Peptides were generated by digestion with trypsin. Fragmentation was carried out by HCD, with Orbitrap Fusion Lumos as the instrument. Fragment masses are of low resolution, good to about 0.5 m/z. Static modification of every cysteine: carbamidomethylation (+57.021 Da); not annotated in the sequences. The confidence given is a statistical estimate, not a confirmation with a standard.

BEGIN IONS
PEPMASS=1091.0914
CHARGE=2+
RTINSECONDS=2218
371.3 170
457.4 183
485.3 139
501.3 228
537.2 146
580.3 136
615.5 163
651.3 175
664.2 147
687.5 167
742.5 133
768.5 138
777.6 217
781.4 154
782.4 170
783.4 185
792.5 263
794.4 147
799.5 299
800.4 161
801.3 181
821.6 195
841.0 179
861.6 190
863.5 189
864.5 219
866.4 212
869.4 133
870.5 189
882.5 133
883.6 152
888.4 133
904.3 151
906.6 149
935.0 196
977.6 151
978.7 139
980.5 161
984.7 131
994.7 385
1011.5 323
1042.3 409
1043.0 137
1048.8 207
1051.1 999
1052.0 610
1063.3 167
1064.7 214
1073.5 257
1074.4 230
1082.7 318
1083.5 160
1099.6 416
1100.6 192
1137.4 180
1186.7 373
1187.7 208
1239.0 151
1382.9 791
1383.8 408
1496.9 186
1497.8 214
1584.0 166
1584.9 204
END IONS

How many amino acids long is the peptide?
It contains 21 residues.

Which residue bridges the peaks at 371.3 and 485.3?
The peaks are 114.0 apart, matching asparagine (N) with residue mass 114.0.

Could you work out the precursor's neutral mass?
2180.168 Da [(m/z − 1.00728) × 2].

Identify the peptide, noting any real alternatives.
EKLNLSNPVSPDSIADLAAVK
Estimated probability: 99%
Close rivals: n/a

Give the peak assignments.
1382.9 (y14), 1099.6 (y11), 1383.8 (y14 isotope), 1186.7 (y12), 799.5 (b7), 792.5 (y16^2), 501.3 (y5), 1064.7 (b10-18), 1497.8 (y15 isotope), 1187.7 (y12 isotope), 1584.9 (y16 isotope), 1100.6 (y11 isotope), 870.5 (y9-17), 1496.9 (y15), 457.4 (a4), 782.4 (b7-17), 371.3 (b3), 687.5 (y7), 1584.0 (y16), 781.4 (b7-18), 977.6 (b9-18), 485.3 (b4), 580.3 (b5-18)

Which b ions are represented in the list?
b3, b4 and b7.

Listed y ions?
y5, y7, y11, y12, y14, y15 and y16.

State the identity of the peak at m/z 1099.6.
Identity of m/z 1099.6: y11 - the last 11 residues (PDSIADLAAVK), charge 1+.

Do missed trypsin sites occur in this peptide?
Yes, 1; the enzyme did not cut after K2.